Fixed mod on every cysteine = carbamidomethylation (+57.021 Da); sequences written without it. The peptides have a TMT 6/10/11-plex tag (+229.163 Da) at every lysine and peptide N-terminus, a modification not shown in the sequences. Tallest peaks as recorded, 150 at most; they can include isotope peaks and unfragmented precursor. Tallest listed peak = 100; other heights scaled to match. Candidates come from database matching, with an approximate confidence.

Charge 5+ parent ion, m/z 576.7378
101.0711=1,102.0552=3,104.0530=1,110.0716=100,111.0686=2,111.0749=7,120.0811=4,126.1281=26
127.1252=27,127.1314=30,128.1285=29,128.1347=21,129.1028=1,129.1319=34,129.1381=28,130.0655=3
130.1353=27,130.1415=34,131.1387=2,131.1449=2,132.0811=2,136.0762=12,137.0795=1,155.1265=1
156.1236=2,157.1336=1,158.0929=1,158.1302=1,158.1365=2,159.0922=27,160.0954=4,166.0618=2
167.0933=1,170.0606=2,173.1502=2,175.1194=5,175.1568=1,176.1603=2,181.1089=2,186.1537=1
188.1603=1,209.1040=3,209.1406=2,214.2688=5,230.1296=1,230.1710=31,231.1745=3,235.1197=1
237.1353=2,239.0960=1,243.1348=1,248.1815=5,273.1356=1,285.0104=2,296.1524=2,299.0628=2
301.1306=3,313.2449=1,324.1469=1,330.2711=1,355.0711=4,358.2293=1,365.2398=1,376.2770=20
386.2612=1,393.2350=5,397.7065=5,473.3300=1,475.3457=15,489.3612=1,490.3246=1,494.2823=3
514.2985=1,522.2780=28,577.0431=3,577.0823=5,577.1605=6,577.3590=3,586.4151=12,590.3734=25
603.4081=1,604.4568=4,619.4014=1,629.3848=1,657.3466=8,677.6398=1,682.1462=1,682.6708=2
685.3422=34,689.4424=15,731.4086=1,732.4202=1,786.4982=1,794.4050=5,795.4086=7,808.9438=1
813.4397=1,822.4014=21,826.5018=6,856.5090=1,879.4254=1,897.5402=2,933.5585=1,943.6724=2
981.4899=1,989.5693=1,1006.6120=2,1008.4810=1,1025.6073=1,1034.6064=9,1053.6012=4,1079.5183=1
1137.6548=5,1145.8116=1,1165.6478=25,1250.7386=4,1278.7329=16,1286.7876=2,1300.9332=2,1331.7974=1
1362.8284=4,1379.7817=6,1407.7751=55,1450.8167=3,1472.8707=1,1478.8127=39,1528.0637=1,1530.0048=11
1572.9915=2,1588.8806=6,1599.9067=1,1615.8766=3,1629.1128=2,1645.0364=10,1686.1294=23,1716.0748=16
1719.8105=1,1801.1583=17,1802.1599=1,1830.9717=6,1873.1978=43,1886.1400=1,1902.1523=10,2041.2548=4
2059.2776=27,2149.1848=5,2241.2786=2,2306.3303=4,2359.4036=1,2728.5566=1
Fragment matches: Imm-E = 102.0552; Imm-H = 110.0716; Imm-H isotope = 111.0749; reporter = 126.1281; reporter = 127.1252; reporter = 127.1314; reporter = 128.1285; reporter = 128.1347; reporter = 129.1319; reporter = 129.1381; reporter = 130.1353; reporter = 130.1415; reporter = 131.1387; reporter = 131.1449; Imm-Y = 136.0762; Imm-Y isotope = 137.0795; Imm-W = 159.0922; Imm-W isotope = 160.0954; cleaved tag = 230.1710; cleaved tag isotope = 231.1745; a1 = 365.2398; y1 = 376.2770; b1 = 393.2350; y2 = 489.3612; a2 = 494.2823; b2 = 522.2780; y3 = 586.4151; a3 = 657.3466; b3 = 685.3422; a4 = 794.4050; b4 = 822.4014; y4 = 943.6724; b5 = 1008.4810; b6 = 1079.5183; y5 = 1300.9332; y7 = 1528.0637; y8 = 1629.1128; y9 = 1686.1294; y10 = 1801.1583; y10 isotope = 1802.1599; y12-NH3 = 2041.2548
Sequence: YEYHWADGTNIKKPIK (0.99)
Calculated mass: 2878.6517 Da
Precursor error: +0.3 ppm

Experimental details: Sample species: Homo sapiens. Sample details: strain: iPSC line with NKX2-1 GFP and SFTPC tdTomato reporters; material: iPSC-derived alveolar epithelial type 2 cells; genotype: doxycycline-inducible KRAS G12D in AAVS1; extract: whole proteome; tmt mix: doxycycline vs vehicle. Enzymatic digestion was performed using trypsin. MS/MS acquired on Q Exactive HF-X. These are deconvoluted peaks, so an ion of higher charge, the precursor included, can appear at its 1+ m/z.